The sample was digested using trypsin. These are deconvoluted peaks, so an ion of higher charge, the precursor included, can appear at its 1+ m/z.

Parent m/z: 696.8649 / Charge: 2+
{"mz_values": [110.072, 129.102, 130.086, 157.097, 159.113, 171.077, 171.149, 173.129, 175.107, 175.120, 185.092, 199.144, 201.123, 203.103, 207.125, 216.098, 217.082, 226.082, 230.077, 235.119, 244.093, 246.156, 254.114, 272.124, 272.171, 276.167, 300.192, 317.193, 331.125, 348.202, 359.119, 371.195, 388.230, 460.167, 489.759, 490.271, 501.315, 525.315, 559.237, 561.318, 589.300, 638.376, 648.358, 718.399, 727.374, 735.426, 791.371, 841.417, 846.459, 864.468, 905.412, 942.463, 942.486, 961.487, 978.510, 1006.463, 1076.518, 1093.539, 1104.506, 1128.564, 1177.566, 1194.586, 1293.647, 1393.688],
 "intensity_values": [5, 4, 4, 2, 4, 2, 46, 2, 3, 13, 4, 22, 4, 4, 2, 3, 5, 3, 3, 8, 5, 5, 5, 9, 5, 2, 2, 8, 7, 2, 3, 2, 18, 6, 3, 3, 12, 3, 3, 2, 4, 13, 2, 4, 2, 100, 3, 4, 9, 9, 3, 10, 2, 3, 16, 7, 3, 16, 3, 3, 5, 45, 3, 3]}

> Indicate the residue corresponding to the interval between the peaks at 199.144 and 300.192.
Spacing 101.048 -> threonine (T), residue mass 101.048.

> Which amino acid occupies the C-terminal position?
It is arginine (R).

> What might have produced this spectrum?
VVTDNEPHLAAAR (prob. 99%)

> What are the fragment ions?
y1 at 175.120 | y2 at 246.156 | y3 at 317.193 | y4 at 388.230 | y5 at 501.315 | y6 at 638.376 | y7 at 735.426 | y8 at 864.468 | y9 at 978.510 | y9++ at 489.759 | y10 at 1093.539 | y11 at 1194.586 | y12 at 1293.647 | b2 at 199.144 | b3 at 300.192 | y7-NH3 at 718.399 | y8-H2O at 846.459 | y9-NH3 at 961.487 | y11-NH3 at 1177.566 | a2 at 171.149 | internal VT-CO at 173.129 | internal VT at 201.123 | internal PH-CO at 207.125 | internal NE-CO at 216.098 | internal TD at 217.082 | internal NE-H2O at 226.082 | internal DN at 230.077 | internal PH at 235.119 | internal NE at 244.093 | internal TDN at 331.125 | internal PHL at 348.202 | internal DNE at 359.119 | internal TDNE at 460.167 | internal PHLAAA at 561.318 | immonium H at 110.072